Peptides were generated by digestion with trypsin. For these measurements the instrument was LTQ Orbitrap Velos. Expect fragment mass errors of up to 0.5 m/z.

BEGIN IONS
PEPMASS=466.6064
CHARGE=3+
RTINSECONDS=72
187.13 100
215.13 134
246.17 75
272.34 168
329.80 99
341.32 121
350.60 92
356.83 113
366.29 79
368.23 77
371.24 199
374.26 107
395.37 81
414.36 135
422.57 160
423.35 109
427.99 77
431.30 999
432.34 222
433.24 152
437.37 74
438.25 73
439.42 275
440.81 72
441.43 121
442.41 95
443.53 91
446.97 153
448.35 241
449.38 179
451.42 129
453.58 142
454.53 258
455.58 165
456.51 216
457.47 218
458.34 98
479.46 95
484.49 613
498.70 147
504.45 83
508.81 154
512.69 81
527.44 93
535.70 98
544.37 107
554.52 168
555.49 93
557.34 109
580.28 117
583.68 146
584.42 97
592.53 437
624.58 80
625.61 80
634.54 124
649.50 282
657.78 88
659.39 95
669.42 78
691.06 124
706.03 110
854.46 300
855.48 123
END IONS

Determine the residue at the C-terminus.
Residue: arginine (R).

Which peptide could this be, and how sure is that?
1) TLLIIDANLGQAR - 99%

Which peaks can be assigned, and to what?
y4 431.30 | b9²⁺ 484.49 | y11²⁺ 592.53 | b8 854.46 | y4 isotope 432.34 | b5 554.52 | b2 215.13 | b8 isotope 855.48 | b4 441.43 | y5 544.37 | y3 374.26 | a2 187.13 | y6²⁺ 329.80 | y9²⁺ 479.46 | b6 669.42 | b8²⁺ 427.99 | y2 246.17

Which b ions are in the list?
b2, b4, b5, b6, b8 and b9.

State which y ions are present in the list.
y2, y3, y4, y5, y6, y9 and y11.